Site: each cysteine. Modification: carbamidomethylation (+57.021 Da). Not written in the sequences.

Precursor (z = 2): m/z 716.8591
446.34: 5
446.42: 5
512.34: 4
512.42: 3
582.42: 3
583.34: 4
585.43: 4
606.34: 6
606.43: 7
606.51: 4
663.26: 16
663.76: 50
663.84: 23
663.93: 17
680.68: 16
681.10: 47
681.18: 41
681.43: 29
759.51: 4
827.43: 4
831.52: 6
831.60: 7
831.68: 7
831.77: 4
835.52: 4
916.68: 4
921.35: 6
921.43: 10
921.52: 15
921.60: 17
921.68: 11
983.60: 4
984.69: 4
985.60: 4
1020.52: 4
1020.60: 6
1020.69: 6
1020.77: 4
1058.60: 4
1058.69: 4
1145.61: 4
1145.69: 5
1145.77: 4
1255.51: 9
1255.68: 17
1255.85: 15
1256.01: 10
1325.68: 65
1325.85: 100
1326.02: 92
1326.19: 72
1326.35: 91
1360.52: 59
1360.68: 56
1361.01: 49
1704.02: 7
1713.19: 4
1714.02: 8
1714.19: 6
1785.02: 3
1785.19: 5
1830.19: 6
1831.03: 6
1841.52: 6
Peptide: AIDLVDEACASIR
Estimated probability: 0.90
Modifications: only the fixed ones; Formula: C59H101N17O22S; Precursor mass error: +0.6 ppm; Bond coverage: 7 of 12; From protein: IstB-like ATP binding family protein (TS59_0675, A0AAE2JTN0); Observed mass: 1431.704 Da; Order not shown by the fragments: I2-L4, D6-A8, I12-R13
Interpreted peaks:
y(4): 446.42
b(5): 512.34
y(5): 606.43
y(12) 2+: 681.43
b(8): 827.43
y(8): 921.60
y(9): 1020.60
b(10): 1058.60
b(11): 1145.69

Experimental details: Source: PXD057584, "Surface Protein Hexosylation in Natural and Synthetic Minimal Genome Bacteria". Organisms in this study: Mycoplasmoides genitalium G37 and Mycoplasma mycoides subsp. capri str. GM12. The sample: strain: JCVI-Syn3A; material: membrane-enriched cell fraction; genotype: synthetic minimal genome; medium: SP4 medium with 3 mg/mL maltose; time: stationary phase; extract: trypsin/Lys-C digest, C18 cleanup. Digestion: trypsin. Which instrument? LTQ Orbitrap Velos Pro. Fragment tolerance: 0.5 m/z.